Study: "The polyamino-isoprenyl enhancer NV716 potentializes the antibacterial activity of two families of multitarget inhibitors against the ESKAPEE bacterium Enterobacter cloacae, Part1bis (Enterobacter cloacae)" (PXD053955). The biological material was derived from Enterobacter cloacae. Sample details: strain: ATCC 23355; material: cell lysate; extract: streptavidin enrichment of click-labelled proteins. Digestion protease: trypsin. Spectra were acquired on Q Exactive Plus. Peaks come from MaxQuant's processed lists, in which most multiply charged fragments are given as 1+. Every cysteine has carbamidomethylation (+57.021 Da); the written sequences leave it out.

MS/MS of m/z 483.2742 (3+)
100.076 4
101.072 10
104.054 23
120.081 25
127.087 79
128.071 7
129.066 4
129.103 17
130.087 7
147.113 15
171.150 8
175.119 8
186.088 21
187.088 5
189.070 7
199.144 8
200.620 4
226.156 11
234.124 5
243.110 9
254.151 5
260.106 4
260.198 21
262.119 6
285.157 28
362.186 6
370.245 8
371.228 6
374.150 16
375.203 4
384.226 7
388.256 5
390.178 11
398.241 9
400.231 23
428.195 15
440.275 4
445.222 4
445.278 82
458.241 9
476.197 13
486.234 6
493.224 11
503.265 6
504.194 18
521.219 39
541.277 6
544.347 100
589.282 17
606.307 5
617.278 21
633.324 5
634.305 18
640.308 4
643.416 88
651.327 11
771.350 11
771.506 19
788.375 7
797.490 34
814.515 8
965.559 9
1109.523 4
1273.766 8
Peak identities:
147.113 y(1)+ +K
260.198 y(2)+ +I
388.256 y(3)+ +Q
445.278 y(4)+ +G
544.347 y(5)+ +V
643.416 y(6)+ +V
814.515 y(7)+ +K[+43.0058]
189.070 b(2)+ +MG
260.106 b(3)+ +A
374.150 b(4)+ +N
521.219 b(5)+ +F
634.305 b(6)+ +L
129.103 y(1)-H2O+
130.087 y(1)-NH3+
370.245 y(3)-H2O+
371.228 y(3)-NH3+
797.490 y(7)-NH3+
504.194 b(5)-NH3+
617.278 b(6)-NH3+
788.375 b(7)-NH3+
493.224 a(5)+
606.307 a(6)+
129.066 internal GA
171.150 internal VV-CO
186.088 internal AN
199.144 internal VV
234.124 internal NF-CO
243.110 internal GAN
262.119 internal NF
285.157 internal VGQ
375.203 internal NFL
384.226 internal VVGQ
390.178 internal GANF
398.241 internal VGQI
101.072 Q immonium
104.054 M immonium
120.081 F immonium
Proposed peptide: MGANFLK[+43.0058]VVGQIK (90%)
Elemental formula: C65H110N18O17S
Mass error: -0.6 ppm
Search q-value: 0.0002
Residues the ladder does not order: M1-G2